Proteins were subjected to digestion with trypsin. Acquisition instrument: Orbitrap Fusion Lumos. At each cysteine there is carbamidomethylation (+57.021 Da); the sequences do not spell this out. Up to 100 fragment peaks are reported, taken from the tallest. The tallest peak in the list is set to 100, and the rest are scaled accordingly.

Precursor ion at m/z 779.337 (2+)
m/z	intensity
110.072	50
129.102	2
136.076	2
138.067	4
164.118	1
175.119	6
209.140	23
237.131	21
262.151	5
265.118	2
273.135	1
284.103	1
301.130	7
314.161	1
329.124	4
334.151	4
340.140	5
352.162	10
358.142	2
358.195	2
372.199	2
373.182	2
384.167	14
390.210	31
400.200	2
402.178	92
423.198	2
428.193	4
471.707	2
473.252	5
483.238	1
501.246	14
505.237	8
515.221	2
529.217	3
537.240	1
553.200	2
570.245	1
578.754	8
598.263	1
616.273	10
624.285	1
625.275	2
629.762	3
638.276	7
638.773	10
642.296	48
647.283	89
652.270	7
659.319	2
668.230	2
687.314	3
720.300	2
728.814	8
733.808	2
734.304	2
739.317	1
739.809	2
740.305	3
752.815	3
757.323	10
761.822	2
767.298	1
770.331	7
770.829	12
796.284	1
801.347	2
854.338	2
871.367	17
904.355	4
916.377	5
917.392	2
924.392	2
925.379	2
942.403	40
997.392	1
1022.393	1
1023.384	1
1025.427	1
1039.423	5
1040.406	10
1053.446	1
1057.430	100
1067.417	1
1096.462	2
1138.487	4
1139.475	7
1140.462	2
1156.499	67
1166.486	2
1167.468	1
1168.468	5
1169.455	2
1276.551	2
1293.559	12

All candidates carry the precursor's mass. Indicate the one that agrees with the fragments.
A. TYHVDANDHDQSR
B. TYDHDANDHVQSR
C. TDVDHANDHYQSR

The answer is A. b and y ion matches: 25 for A, 8 for B and 5 for C.

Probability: 99%
Annotated peaks:
- 110.07: imm(H)
- 136.08: imm(Y)
- 175.12: y1
- 262.15: y2
- 265.12: b2
- 273.14: YH-CO internal
- 301.13: YH internal
- 352.16: HVD internal
- 372.20: y3-H2O
- 373.18: y3-NH3
- 384.17: b3-H2O
- 390.21: y3
- 400.20: YHV internal
- 402.18: b3
- 423.20: HVDA internal
- 471.71: y8++
- 473.25: a4
- 483.24: b4-H2O
- 501.25: b4
- 505.24: y4
- 515.22: YHVD internal
- 529.22: y9++
- 570.25: y10-NH3++
- 578.75: y10++
- 598.26: b5-H2O
- 616.27: b5
- 624.29: y5-H2O
- 625.28: y5-NH3
- 638.28: y11-H2O++
- 638.77: y11-NH3++
- 642.30: y5
- 647.28: y11++
- 659.32: a6
- 687.31: b6
- 720.30: y12-NH3++
- 728.81: y12++
- 739.32: y6-H2O
- 757.32: y6
- 770.33: precursor-H2O++
- 770.83: precursor-NH3++
- 801.35: b7
- 854.34: y7-NH3
- 871.37: y7
- 916.38: b8
- 924.39: y8-H2O
- 925.38: y8-NH3
- 942.40: y8
- 1039.42: y9-H2O
- 1040.41: y9-NH3
- 1053.45: b9
- 1057.43: y9
- 1138.49: y10-H2O
- 1139.48: y10-NH3
- 1156.50: y10
- 1168.47: b10
- 1293.56: y11